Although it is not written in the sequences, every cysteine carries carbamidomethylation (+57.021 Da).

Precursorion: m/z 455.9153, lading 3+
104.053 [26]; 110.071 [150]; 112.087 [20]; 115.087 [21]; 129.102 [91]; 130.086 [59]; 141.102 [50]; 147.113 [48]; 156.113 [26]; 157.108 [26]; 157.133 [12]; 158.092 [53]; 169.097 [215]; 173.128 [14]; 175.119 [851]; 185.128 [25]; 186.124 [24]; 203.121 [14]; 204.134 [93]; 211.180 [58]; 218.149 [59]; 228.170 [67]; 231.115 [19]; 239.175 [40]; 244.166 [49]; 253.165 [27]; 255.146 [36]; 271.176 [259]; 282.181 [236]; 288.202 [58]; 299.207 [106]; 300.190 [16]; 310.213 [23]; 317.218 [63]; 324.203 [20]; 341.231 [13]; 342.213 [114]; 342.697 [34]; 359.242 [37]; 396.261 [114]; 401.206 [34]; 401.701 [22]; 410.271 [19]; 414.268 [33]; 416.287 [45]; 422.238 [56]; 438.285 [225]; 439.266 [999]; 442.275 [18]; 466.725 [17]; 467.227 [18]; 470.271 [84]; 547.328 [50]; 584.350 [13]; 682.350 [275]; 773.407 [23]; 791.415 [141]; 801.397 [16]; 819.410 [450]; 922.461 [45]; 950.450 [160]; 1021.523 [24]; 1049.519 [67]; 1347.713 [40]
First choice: LRAEPDHMVLGK, confident
Chemical formula: C59H100N18O17S | Error: +0.5 ppm | Explained intensity: 36% | Observed mass: 1364.724 Da
Peak assignments: 104.053 Imm-M, 110.071 Imm-H, 112.087 Imm-R-NH3, 129.102 y1-H2O, 130.086 y1-NH3, 147.113 y1, 186.124 y2-H2O, 204.134 y2, 253.165 b2-NH3, 299.207 y3-H2O, 300.190 y3-NH3, 317.218 y3, 324.203 b3-NH3, 341.231 b3, 342.697 y6++, 401.206 b7-H2O++, 416.287 y4, 442.275 a4, 466.725 b8-H2O++, 467.227 b8-H2O++ 13C, 470.271 b4, 547.328 y5, 682.350 b6, 791.415 a7, 801.397 b7-H2O, 819.410 b7, 922.461 a8, 950.450 b8, 1021.523 a9, 1049.519 b9

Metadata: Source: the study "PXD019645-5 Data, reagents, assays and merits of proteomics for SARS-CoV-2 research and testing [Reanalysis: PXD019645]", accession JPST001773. Digestion protease: trypsin. Analysis was carried out on Orbitrap Fusion Lumos.